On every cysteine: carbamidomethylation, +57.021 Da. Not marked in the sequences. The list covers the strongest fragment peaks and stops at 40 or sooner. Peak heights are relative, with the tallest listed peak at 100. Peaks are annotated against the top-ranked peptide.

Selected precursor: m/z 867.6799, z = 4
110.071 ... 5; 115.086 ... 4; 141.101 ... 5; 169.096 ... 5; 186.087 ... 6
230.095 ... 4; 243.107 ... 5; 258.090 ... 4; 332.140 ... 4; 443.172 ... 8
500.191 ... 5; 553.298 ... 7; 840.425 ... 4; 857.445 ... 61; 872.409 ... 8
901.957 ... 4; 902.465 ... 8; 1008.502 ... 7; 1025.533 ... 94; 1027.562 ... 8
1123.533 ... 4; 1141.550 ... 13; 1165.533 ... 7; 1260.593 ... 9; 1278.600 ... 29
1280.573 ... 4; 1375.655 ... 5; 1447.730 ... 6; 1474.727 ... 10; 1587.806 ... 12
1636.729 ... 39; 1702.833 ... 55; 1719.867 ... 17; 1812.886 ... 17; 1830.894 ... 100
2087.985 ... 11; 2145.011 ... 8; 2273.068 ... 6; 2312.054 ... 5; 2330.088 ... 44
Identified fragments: immonium H = 110.071, internal PA-CO = 141.101, internal PA = 169.096, internal GQ = 186.087, internal PC-CO = 230.095, internal GQG = 243.107, internal PC = 258.090, a3 = 332.140, internal QPCG = 443.172, internal PCGQG = 500.191, internal PVLDQ = 553.298, y8-NH3 = 840.425, y8 = 857.445, b7 = 872.409, y10-NH3 = 1008.502, y10 = 1025.533, b10-H2O = 1123.533, b10 = 1141.550, b21 2+ = 1165.533, b11-H2O = 1260.593, b11 = 1278.600, b12 = 1375.655, b13 = 1474.727, b14 = 1587.806, b15 = 1702.833, b16-H2O = 1812.886, b16 = 1830.894, b18 = 2087.985, b19 = 2145.011, b20 = 2273.068, b21-H2O = 2312.054, b21 = 2330.088
Matches:
* EETRLENPATHPVLDQPCGQGLPAPNNSIQGK - 90%
Calculated mass: 3466.6899 Da
Mass error: +0.2 ppm
Bonds covered: 14 of 31
Neutral mass: 3466.690 Da
Order not shown by the fragments: E1-N7, P8-T10, P17-C18, P23-A24, P25-K32

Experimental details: Digestion was done with trypsin. What were the spectra measured on? Orbitrap Fusion Lumos.